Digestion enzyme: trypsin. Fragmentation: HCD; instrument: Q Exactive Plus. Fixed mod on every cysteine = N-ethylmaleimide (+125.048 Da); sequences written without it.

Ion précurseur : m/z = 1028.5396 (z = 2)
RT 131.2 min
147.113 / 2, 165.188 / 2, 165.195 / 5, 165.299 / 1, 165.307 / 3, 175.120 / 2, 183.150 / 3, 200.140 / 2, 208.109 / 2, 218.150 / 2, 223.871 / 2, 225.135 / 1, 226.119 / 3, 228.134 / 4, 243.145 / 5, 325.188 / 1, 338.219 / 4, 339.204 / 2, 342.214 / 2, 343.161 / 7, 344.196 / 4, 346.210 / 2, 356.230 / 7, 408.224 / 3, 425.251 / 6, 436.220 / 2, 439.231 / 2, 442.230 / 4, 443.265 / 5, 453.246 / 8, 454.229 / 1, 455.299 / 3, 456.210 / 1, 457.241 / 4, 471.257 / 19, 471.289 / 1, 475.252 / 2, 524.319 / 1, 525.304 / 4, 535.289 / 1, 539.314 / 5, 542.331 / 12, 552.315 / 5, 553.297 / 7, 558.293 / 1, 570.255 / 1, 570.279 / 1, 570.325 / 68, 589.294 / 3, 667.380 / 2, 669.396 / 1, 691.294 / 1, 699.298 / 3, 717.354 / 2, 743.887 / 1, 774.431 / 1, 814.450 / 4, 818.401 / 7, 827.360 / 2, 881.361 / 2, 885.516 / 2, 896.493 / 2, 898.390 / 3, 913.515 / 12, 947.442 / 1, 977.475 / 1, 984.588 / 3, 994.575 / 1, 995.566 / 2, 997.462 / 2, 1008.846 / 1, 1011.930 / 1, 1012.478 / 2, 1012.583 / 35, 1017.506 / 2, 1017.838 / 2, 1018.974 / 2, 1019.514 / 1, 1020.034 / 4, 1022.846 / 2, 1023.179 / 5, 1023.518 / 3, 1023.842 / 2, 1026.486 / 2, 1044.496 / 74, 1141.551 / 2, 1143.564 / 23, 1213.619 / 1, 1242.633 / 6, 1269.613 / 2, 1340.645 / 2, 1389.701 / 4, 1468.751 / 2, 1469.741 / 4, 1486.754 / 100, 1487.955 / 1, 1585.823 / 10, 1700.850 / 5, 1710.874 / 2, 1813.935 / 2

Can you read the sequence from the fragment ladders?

Neutral precursor mass: 2055.065 Da, from m/z 1028.5396 at charge 2+.

y series read C-terminus first; origin at water plus a proton (19.018):
y1 147.113: +128.095 = K
y2 218.150: +71.037 = A
y3 346.210: +128.060 = Q
y4 475.252: +129.042 = E
y5 589.294: +114.042 = N
y6 717.354: +128.060 = Q
y7 818.401: +101.047 = T
y8 947.442: +129.041 = E
y9 1044.496: +97.054 = P
y10 1143.564: +99.068 = V
y11 1242.633: +99.069 = V
y12 1389.701: +147.068 = F
y13 1486.754: +97.053 = P
y14 1585.823: +99.069 = V
y15 1700.850: +115.027 = D
y16 1813.935: +113.085 = L/I
Taking the last y ion from MH+ leaves 242.14 = possibly E + L/I, or K + N (order not shown)

b-ion ladder, read starting at the N-terminus, from a single proton (1.007):
b2 243.145: +242.138 = possibly E + L/I, or K + N (order not shown)
b3 356.230: +113.085 = L/I
b4 471.257: +115.027 = D
b5 570.325: +99.068 = V
b6 667.380: +97.055 = P
b7 814.450: +147.070 = F
b8 913.515: +99.065 = V
b9 1012.583: +99.068 = V
b ion 1710.874: +698.291 = a stretch that the mass alone does not identify
Subtract the last b ion from the whole peptide (MH+, less water): 327.19 = a stretch that the mass alone does not identify

Combined: <242.138>LDVPFVVPETQNEQAK. These steps give only the mass of each gap. I and L are not distinguished.

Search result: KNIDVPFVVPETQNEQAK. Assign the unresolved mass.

- KN: calculated 242.138, observed 242.138
The whole peptide comes to 2055.064 Da, against 2055.065 measured.

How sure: secure
Peak labels: y1 (147.113); y2-H2O (200.140); y2 (218.150); b2-H2O (225.135); b2-NH3 (226.119); internal-NI (228.134); b2 (243.145); b3-H2O (338.219); b3-NH3 (339.204); internal-NID (343.161); internal-VPF (344.196); y3 (346.210); b3 (356.230); internal-NIDV (442.230); a4 (443.265); b4-H2O (453.246); b4-NH3 (454.229); internal-PETQ (456.210); y4-H2O (457.241); b4 (471.257); y4 (475.252); a5 (542.331); b5-H2O (552.315); b5-NH3 (553.297); internal-PETQN (570.255); b5 (570.325); y5 (589.294); b6 (667.380); internal-PETQNE (699.298); y6 (717.354); y13 2+ (743.887); b7 (814.450); y7 (818.401); a8 (885.516); b8-NH3 (896.493); b8 (913.515); y8 (947.442); a9 (984.588); b9-H2O (994.575); b9-NH3 (995.566); b9 (1012.583); precursor-NH3 2+ (1020.034); y9-H2O (1026.486); y9 (1044.496); y10 (1143.564); y11 (1242.633); y12 (1389.701); y13-H2O (1468.751); y13-NH3 (1469.741); y13 (1486.754); y14 (1585.823); y15 (1700.850); b15 (1710.874); y16 (1813.935)